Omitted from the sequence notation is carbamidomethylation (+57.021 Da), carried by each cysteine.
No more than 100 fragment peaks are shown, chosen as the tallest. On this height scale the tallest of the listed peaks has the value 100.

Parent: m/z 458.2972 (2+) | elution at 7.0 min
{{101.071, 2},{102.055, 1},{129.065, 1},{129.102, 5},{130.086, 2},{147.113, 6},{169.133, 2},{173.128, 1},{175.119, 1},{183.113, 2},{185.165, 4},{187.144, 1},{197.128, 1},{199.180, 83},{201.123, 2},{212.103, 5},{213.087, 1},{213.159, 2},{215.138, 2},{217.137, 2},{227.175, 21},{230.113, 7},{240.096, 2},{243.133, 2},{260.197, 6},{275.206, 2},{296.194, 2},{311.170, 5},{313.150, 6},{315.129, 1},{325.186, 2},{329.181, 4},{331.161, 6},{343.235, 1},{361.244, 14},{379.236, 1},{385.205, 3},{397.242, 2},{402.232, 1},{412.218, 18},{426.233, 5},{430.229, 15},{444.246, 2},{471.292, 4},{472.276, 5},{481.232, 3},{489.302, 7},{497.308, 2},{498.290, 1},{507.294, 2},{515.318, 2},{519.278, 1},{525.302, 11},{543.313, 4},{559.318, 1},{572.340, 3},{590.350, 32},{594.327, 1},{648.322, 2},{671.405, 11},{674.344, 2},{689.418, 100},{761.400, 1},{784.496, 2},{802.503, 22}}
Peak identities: 101.071: imm. Q; 129.102: y1-H2O; 130.086: y1-NH3; 147.113: y1; 173.128: int VT-CO; 183.113: int VT-H2O; 185.165: int IV-CO; 187.144: int TI-CO; 197.128: int TI-H2O; 199.180: a2; 201.123: int VT; 212.103: int TQ-H2O; 213.159: int IV; 215.138: int TI; 227.175: b2; 230.113: int TQ; 260.197: y2; 311.170: int VTQ-H2O; 313.150: int TQT-H2O; 329.181: int VTQ; 331.161: int TQT; 343.235: y3-H2O; 361.244: y3; 430.229: int VTQT; 444.246: int TQTI; 471.292: y4-H2O; 472.276: y4-NH3; 489.302: y4; 572.340: y5-H2O; 590.350: y5; 671.405: y6-H2O; 689.418: y6; 784.496: y7-H2O; 802.503: y7
Best hit: IIVTQTIK, 99%
Formula: C42H78N10O12
Mass error: -0.2 ppm
Share of listed intensity explained: 82%
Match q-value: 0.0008

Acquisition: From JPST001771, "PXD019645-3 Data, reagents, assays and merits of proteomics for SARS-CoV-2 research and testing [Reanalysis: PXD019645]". Sample conditions: material: cells. Proteolytic enzyme: trypsin. Acquisition was done on Orbitrap Fusion Lumos.